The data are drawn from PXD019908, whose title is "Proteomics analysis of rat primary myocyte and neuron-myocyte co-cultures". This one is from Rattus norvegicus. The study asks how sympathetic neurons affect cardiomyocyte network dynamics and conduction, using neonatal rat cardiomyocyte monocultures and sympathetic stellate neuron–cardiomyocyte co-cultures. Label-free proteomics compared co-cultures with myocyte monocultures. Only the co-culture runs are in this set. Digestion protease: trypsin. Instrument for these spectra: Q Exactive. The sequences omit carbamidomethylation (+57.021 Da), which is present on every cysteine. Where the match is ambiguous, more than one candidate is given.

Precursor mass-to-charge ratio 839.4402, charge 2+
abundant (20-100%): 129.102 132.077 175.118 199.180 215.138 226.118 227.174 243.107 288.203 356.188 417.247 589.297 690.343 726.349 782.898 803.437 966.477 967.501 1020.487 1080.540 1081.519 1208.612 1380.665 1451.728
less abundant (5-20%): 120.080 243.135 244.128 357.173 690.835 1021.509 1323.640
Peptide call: ILAGDKNYITGDELR
How sure: very high
Molecular formula: C73H120N20O25
Monoisotopic mass: 1676.8733 Da
Share of listed intensity explained: 74%
Cleavages seen: 13 of 14
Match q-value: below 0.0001
From protein: Alpha-actinin-1 (Actn1, Q9Z1P2)
Order not shown by the fragments: G11-D12
Annotation: 1080.540 = y9, 199.180 = a2, 690.343 = y6, 966.477 = y8, 227.174 = b2, 803.437 = y7, 1451.728 = y13, 175.118 = y1, 288.203 = y2, 417.247 = y3, 589.297 = y5, 726.349 = y13^2+, 1380.665 = y12, 1208.612 = y10, 782.898 = y14^2+, 215.138 = int(IT), 1323.640 = y11, 244.128 = int(DK), 690.835 = y12^2+, 357.173 = int(LAGD)